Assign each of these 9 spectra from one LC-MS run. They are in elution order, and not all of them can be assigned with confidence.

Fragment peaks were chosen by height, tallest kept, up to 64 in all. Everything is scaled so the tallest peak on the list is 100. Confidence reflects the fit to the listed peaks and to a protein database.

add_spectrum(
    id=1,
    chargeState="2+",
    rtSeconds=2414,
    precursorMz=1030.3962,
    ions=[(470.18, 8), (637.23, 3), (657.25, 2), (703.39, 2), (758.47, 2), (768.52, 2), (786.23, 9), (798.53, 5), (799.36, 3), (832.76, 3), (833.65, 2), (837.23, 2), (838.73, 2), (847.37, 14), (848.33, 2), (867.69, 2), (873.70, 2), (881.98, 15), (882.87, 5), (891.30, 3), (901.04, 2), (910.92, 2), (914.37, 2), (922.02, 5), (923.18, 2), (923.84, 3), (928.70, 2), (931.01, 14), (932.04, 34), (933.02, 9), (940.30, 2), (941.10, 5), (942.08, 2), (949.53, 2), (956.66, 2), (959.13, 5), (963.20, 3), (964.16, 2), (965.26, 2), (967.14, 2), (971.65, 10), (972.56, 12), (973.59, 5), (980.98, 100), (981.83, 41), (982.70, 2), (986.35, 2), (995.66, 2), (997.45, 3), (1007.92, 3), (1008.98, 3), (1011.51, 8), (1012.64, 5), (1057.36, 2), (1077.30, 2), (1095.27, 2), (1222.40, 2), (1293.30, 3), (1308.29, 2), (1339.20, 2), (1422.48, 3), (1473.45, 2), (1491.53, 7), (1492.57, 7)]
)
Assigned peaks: 470.18 y4, 637.23 y5 +S[+79.9663], 847.37 y14++, 931.01 y15++ +S[+79.9663], 1222.40 b10, 1293.30 b11 +A, 1422.48 b12 +E, 997.45 y9-H3PO4, 881.98 y15-H3PO4++, 1491.53 b13-H3PO4, 786.23 b13-H2O++, 980.98 prec-H3PO4++, 1492.57 b13-H3PO4 M+1
Interpretation: TPS[+79.9663]PKEEDEEAES[+79.9663]PPEK picked at isotope +1
Estimated confidence: 90%
Alternative assignments: T[+79.9663]PSPKEEDEEAES[+79.9663]PPEK picked at isotope +1, probability 5%
These differ only in where the modification sits.
Intensity explained: 45%
Stretches of unproven order: T1-P2, P4-E10, P14-K17

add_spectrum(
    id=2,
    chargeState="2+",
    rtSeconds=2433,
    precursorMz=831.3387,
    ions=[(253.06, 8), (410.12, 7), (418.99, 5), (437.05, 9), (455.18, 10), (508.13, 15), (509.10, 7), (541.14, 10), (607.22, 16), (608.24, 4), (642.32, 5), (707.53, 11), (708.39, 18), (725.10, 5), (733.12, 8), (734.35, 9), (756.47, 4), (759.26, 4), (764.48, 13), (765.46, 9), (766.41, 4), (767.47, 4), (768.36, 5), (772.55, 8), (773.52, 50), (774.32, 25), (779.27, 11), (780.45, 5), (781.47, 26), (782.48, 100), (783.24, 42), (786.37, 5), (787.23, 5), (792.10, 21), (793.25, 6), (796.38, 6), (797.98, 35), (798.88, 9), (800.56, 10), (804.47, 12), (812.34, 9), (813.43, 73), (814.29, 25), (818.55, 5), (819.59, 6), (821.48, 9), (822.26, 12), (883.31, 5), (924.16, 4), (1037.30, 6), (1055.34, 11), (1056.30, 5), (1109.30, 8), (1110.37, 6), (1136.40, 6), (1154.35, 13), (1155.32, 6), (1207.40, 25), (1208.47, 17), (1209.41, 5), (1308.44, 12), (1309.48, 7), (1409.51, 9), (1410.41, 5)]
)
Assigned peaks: 642.32 y6, 1207.40 y11, 1308.44 y12 +T, 1409.51 y13 +T, 773.52 y14++ +H, 253.06 b2 +DH, 455.18 b4 +TT, 410.12 y4-H2O, 796.38 y8-H2O, 1109.30 y11-H3PO4, 437.05 b4-H2O, 1037.30 b10-H3PO4, 1136.40 b11-H3PO4, 782.48 prec-H3PO4++, 822.26 prec-H2O++, 1208.47 y11 M+1, 1309.48 y12 M+1, 1410.41 y13 M+1
Interpretation: DHTTPS[+79.9663]EN[+0.9840]GDVPSPK
Estimated confidence: 65%
Alternative assignments: none close

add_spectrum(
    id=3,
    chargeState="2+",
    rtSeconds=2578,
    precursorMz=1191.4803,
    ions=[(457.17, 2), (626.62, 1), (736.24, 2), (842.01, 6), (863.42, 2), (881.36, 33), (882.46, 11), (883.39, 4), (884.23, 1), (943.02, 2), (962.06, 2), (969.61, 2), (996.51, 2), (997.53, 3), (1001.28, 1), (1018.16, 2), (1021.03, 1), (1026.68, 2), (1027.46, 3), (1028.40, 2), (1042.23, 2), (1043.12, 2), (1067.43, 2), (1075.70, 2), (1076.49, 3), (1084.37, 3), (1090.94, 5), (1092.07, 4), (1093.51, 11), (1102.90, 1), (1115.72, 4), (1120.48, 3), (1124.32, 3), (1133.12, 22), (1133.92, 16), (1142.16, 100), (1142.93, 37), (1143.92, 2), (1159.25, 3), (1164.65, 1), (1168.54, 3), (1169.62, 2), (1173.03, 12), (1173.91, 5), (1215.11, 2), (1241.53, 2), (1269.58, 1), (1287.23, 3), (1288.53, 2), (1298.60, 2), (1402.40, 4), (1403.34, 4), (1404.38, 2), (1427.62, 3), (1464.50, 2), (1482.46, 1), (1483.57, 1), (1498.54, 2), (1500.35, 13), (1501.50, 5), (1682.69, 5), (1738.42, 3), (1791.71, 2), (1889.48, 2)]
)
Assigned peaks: 881.36 y8, 1067.43 y10 +AD, 1168.54 y11 +T, 1682.69 y16, 842.01 y16++, 1090.94 y20++, 1084.37 b10, 1500.35 b14, 1402.40 b14-H3PO4, 1482.46 b14-H2O, 1142.16 prec-H3PO4++, 882.46 y8 M+1, 1169.62 y11 M+1, 1403.34 b14-H3PO4 M+1, 1483.57 b14-H2O M+1, 1501.50 b14 M+1
Interpretation: AES[+79.9663]ESDGQAEETADPQSLHSGR picked at isotope +1
Estimated confidence: 80%
Alternative assignments: AESES[+79.9663]DGQAEETADPQSLHSGR picked at isotope +1, probability 10%
These differ only in where the modification sits.

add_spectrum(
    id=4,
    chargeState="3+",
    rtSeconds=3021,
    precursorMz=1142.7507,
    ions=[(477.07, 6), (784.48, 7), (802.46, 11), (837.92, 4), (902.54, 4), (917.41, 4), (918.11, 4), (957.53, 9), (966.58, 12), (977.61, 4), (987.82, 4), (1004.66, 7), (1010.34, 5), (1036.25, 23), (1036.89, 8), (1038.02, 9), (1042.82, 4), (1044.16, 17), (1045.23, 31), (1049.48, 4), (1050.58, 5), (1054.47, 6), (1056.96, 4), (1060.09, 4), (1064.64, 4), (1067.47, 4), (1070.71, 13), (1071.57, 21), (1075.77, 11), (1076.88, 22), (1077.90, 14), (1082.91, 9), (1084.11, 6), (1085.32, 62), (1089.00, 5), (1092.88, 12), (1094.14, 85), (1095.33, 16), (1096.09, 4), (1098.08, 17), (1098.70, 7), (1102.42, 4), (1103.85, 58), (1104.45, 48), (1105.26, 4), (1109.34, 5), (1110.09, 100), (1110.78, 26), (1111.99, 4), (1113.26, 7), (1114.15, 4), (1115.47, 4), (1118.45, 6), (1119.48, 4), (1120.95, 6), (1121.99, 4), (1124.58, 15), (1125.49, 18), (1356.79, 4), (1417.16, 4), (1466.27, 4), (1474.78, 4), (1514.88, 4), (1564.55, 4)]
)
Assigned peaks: 802.46 y14++, 837.92 y15++ +A, 902.54 y16++ +E, 1036.25 y18++ +TS[+79.9663], 1124.58 b10, 1102.42 y20-H3PO4++, 1085.32 b20-H3PO4++, 1110.09 prec-H3PO4+++
Interpretation: T[+79.9663]PTPLM[+15.9949]ANDSTETS[+79.9663]EAGEEEEDHEGDSENK picked at isotope +1
Estimated confidence: 15%
Alternative assignments: TPTPLM[+15.9949]ANDS[+79.9663]TETS[+79.9663]EAGEEEEDHEGDSENK picked at isotope +1, probability 15%; T[+79.9663]PTPLM[+15.9949]ANDSTET[+79.9663]SEAGEEEEDHEGDSENK picked at isotope +1, probability 10%; TPT[+79.9663]PLM[+15.9949]ANDSTETS[+79.9663]EAGEEEEDHEGDSENK picked at isotope +1, probability 10%
These differ only in where the modification sits.

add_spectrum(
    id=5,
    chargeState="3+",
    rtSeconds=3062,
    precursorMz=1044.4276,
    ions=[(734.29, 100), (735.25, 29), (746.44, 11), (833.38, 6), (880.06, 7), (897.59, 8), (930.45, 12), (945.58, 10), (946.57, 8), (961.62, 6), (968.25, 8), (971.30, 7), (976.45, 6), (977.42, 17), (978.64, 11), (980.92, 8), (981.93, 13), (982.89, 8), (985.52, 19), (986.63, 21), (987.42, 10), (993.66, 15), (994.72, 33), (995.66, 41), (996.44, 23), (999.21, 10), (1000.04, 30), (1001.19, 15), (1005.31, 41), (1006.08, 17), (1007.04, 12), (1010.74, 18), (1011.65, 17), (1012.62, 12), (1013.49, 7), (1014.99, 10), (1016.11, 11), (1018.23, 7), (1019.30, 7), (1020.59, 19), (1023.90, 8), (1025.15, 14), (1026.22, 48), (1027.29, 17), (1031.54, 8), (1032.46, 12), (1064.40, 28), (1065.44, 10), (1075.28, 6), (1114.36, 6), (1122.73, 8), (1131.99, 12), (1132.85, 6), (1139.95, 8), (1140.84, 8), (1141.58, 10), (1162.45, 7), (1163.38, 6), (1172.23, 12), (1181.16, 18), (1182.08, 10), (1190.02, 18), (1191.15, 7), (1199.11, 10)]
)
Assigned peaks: 734.29 y8, 833.38 y9 +V, 1064.40 y12 +SGS, 880.06 y18++, 930.45 y19++ +T, 980.92 y20++ +T, 1031.54 y21++ +T, 1026.22 y22-H3PO4++, 971.30 b9-H3PO4, 977.42 y11 or b17++, 735.25 y8 M+1, 1065.44 y12 M+1
Interpretation: EDKS[+79.9663]PSEESTTTTS[+79.9663]PESISGSVPSSGSSGR picked at isotope +1
Estimated confidence: 40%
Alternative assignments: EDKS[+79.9663]PSEESTTTTSPES[+79.9663]ISGSVPSSGSSGR picked at isotope +1, probability 10%; EDKSPS[+79.9663]EESTTTTS[+79.9663]PESISGSVPSSGSSGR picked at isotope +1, probability 10%
These differ only in where the modification sits.

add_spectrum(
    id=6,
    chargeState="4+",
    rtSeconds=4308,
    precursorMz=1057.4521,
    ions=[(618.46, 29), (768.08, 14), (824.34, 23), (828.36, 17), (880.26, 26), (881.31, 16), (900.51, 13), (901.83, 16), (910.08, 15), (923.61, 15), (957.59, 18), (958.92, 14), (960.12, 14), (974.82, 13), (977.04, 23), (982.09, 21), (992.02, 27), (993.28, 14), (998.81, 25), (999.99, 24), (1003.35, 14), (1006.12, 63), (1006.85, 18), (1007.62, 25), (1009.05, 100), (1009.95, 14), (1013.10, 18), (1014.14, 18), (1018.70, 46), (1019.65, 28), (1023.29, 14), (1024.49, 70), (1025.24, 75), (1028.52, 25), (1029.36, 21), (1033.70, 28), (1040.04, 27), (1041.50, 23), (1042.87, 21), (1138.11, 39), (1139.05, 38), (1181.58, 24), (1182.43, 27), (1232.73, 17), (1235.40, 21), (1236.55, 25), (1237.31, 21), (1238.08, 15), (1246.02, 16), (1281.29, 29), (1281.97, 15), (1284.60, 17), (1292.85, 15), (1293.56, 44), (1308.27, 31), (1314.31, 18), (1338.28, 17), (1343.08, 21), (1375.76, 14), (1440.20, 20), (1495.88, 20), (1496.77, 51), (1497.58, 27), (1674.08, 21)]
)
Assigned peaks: 880.26 y7, 1009.05 y8 +E, 1138.11 y9 +E, 1235.40 y10 +P, 1006.12 y17++, 1181.58 y20++ +SYT, 992.02 y8-NH3, 1495.88 b28++ or b29-H3PO4++, 881.31 y7 M+1, 1009.95 y8 M+1
Interpretation: ASQPS[+79.9663]PPAQEAGYSTLAQSYTPDHPSELPEEPSS[+79.9663]PQER picked at isotope +1
Estimated confidence: 30%
Alternative assignments: ASQPSPPAQEAGYS[+79.9663]TLAQSYTPDHPSELPEEPSS[+79.9663]PQER picked at isotope +1, probability 10%; ASQPSPPAQEAGYST[+79.9663]LAQSYTPDHPSELPEEPSS[+79.9663]PQER picked at isotope +1, probability 5%; ASQPS[+79.9663]PPAQEAGYSTLAQSYTPDHPSELPEEPS[+79.9663]SPQER picked at isotope +1, probability 5%
These differ only in where the modification sits.

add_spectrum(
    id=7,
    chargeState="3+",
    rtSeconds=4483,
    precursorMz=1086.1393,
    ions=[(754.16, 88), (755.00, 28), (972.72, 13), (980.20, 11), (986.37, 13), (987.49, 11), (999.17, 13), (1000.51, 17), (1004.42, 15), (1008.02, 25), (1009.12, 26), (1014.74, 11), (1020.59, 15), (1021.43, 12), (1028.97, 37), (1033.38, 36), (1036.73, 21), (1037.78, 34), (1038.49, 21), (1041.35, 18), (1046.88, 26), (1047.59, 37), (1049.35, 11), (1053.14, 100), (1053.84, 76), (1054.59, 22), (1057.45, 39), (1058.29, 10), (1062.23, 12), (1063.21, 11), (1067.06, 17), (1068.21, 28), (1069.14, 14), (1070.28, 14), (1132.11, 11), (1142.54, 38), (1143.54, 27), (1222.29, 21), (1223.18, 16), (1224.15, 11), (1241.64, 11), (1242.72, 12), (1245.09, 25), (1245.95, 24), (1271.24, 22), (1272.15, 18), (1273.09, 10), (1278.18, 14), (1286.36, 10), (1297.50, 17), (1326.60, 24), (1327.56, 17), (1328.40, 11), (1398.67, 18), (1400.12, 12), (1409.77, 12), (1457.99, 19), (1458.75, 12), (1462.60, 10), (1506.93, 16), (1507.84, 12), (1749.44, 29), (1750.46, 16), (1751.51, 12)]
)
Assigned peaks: 1142.54 y11, 1241.64 y12 +V, 1409.77 y14 +PA, 1506.93 y15 +P, 754.16 y15++, 1245.09 y23++, 1749.44 b14, 972.72 b16++ +PP, 1008.02 b17++ +A, 1057.45 b18++ +V, 1053.14 prec-H3PO4+++, 1143.54 y11 M+1, 1507.84 y15 M+1, 1750.46 b14 M+1
Interpretation: C[+57.0215]YSVQEPSEDS[+79.9663]EEEPPAVPVVVAESQSAR picked at isotope +1
Estimated confidence: 20%
Alternative assignments: C[+57.0215]YSVQEPS[+79.9663]EDSEEEPPAVPVVVAESQSAR picked at isotope +1, probability 20%; C[+57.0215]YS[+79.9663]VQEPSEDSEEEPPAVPVVVAESQSAR picked at isotope +1, probability 10%
These differ only in where the modification sits.

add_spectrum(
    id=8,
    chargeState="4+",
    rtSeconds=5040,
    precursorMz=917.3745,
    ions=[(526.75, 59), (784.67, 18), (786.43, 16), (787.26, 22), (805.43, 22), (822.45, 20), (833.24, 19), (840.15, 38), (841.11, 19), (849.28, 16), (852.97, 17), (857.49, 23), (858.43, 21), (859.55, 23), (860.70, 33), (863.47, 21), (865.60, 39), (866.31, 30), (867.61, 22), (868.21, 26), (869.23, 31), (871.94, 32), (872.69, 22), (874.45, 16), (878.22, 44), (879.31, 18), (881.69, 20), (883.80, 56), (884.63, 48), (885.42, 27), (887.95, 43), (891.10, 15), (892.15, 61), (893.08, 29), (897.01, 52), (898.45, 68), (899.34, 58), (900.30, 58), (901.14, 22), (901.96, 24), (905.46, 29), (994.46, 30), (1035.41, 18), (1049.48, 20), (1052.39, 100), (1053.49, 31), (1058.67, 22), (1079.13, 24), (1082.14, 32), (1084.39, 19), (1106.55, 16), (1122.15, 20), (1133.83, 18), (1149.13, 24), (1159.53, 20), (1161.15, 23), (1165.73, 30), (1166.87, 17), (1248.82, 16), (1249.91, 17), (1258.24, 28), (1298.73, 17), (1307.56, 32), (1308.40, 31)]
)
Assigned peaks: 840.15 y8, 1052.39 y10 +PD, 526.75 y10++, 787.26 b7, 994.46 b18++, 1307.56 b23++, 1248.82 b22-H2O++, 1258.24 b23-H3PO4++ or b22++, 841.11 y8 M+1, 1053.49 y10 M+1
Interpretation: TDPAC[+57.0215]LETGQDS[+79.9663]EDDSGEPEDWVPDPVDADPVK picked at isotope +1
Estimated confidence: 25%
Alternative assignments: TDPAC[+57.0215]LET[+79.9663]GQDSEDDSGEPEDWVPDPVDADPVK picked at isotope +1, probability 15%; TDPAC[+57.0215]LETGQDSEDDS[+79.9663]GEPEDWVPDPVDADPVK picked at isotope +1, probability 10%; T[+79.9663]DPAC[+57.0215]LETGQDSEDDSGEPEDWVPDPVDADPVK picked at isotope +1, probability 10%
These differ only in where the modification sits.

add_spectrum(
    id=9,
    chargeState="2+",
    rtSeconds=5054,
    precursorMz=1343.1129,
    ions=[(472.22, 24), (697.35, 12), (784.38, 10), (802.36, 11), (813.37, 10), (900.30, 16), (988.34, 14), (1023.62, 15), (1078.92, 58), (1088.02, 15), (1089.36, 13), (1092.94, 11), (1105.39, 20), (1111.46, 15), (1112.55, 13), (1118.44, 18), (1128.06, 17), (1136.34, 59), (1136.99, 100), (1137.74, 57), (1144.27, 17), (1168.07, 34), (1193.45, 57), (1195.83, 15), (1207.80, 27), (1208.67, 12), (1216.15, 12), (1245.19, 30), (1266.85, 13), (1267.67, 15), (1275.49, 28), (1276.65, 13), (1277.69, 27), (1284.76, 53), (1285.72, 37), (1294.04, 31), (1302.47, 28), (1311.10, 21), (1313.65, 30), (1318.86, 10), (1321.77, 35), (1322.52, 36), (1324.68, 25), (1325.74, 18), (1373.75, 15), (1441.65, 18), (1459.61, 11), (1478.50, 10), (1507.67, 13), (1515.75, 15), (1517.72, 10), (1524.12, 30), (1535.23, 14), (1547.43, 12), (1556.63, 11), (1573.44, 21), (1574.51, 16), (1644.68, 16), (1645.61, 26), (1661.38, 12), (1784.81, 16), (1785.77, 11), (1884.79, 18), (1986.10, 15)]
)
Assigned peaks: 472.22 y4, 813.37 y7 +SSS[+79.9663], 900.30 y8 +S, 1275.49 y11 +DIF, 1459.61 y13 +PS, 1644.68 y16 +AGG, 1088.02 y21++, 1136.34 y22++ +P, 1193.45 y23++ +L, 1111.46 b11, 1322.52 b14 +GGP, 1784.81 b18, 802.36 y8-H3PO4, 1556.63 y15-NH3, 1884.79 y18-NH3, 1078.92 y21-H2O++, 1294.04 prec-H3PO4++, 1276.65 y11 M+1, 1785.77 b18 M+1
Interpretation: EGLLPASDQEAGGPSDIFSSSS[+79.9663]PLDK picked at isotope +1
Estimated confidence: 40%
Alternative assignments: EGLLPASDQEAGGPSDIFSS[+79.9663]SSPLDK picked at isotope +1, probability 25%; EGLLPASDQEAGGPSDIFSSS[+79.9663]SPLDK picked at isotope +1, probability 20%; EGLLPASDQEAGGPSDIFS[+79.9663]SSSPLDK picked at isotope +1, probability 10%
These differ only in where the modification sits.

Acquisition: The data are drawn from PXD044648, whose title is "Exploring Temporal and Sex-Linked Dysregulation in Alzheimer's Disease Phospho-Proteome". The origin of the sample is Mus musculus. Conditions of this sample: material: hippocampus; time: 9 months of age; extract: TiO2-enriched phosphopeptides. Digested with trypsin. Fragmentation was carried out by CID, with LTQ Orbitrap Elite as the instrument. Fragment masses are of low resolution, good to about 0.5 m/z.